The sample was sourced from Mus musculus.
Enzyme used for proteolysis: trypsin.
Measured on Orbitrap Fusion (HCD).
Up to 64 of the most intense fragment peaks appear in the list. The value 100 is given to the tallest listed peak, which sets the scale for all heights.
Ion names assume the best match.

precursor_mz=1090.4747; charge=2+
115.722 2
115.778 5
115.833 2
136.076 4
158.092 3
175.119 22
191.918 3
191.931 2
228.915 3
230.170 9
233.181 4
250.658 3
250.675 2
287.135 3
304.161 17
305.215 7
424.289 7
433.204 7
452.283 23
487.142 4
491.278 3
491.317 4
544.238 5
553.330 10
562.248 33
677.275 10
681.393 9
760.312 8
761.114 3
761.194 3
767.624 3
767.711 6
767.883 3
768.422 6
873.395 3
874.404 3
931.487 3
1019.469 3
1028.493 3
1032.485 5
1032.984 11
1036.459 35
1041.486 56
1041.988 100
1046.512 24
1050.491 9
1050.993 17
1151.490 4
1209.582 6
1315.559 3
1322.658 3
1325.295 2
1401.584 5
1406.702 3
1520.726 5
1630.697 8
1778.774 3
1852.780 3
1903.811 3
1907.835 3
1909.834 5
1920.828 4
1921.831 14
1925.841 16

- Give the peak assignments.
  136.08 (Imm-Y), 158.09 (y1-NH3+), 175.12 (y1+), 287.14 (y2-NH3+), 304.16 (y2+), 305.22 (whole tag), 424.29 (a1+), 433.20 (y3+), 452.28 (b1+), 544.24 (y4-H2O+), 553.33 (b2+), 562.25 (y4+), 677.28 (y5+), 681.39 (b3+), 760.31 (y6-H3PO4+), 768.42 (b4+), 873.40 (y7-H3PO4+), 874.40 (y7-H3PO4+ 13C), 931.49 (b5+), 1028.49 (b6-H2O+), 1036.46 (y8-H3PO4+), 1041.49 (precursor-H3PO4++), 1041.99 (precursor-H3PO4++ 13C), 1046.51 (b6+), 1151.49 (y9-H3PO4+), 1209.58 (b7+), 1322.66 (b8+), 1401.58 (y11-H3PO4+), 1520.73 (b10-H3PO4+), 1630.70 (y13-H3PO4+)

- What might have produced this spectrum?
  [+304.2071]-FTQSYDYLT[+79.9663]DEEER (prob. 0.99)

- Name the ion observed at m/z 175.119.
  You are looking at y1+ at m/z 175.119, which corresponds to the last residue (R), charge 1+.

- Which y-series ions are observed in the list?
  y1, y2, y3, y4 and y5.

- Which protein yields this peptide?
  RUN domain-containing protein 3A (Rundc3a, O08576), residues 207 to 220.

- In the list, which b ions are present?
  b1, b2, b3, b4, b5, b6, b7 and b8.